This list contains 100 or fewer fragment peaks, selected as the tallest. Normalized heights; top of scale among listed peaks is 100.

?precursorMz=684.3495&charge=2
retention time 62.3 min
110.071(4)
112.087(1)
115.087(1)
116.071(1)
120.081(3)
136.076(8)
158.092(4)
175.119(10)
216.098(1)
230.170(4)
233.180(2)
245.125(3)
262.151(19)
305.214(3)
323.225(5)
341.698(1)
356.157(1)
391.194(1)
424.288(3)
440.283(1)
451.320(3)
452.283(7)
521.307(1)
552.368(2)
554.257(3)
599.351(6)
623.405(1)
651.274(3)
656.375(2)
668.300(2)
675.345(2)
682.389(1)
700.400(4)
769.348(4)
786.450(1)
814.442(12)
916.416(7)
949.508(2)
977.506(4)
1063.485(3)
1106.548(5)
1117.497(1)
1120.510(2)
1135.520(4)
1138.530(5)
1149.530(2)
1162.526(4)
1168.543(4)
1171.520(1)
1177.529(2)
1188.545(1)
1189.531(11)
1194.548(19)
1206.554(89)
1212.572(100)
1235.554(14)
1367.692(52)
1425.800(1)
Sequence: [+304.2071]-FFTNYESR 0.99
Elemental formula: C57[13C]7H91N13[15N]2O18; Calculated mass: 1366.6842 Da; Share of listed intensity explained: 37%; Bonds covered: 7 of 7; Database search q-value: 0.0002; Residues the ladder does not order: none
Interpreted peaks: 112.087 is imm R-NH3, 120.081 is imm F, 136.076 is imm Y, 158.092 is y1-NH3, 175.119 is y1, 245.125 is y2-NH3, 262.151 is y2, 305.214 is tag ion, 391.194 is y3, 424.288 is a1, 452.283 is b1, 554.257 is y4, 599.351 is b2, 651.274 is y5-NH3, 668.300 is y5, 675.345 is p-H2O++, 682.389 is b3-H2O, 700.400 is b3, 769.348 is y6, 786.450 is a4, 814.442 is b4, 916.416 is y7, 949.508 is a5, 977.506 is b5, 1106.548 is b6, 1367.692 is p

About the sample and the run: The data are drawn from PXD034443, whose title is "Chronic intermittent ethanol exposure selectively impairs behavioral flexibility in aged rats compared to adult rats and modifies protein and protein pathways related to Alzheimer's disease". The sample was taken from Rattus norvegicus. Sample details: material: hippocampus; time: young adult (8 weeks old at start); tmt mix: ethanol gavage and water gavage rats; fraction: 11. For digestion, trypsin was used. Spectra from Q Exactive HF.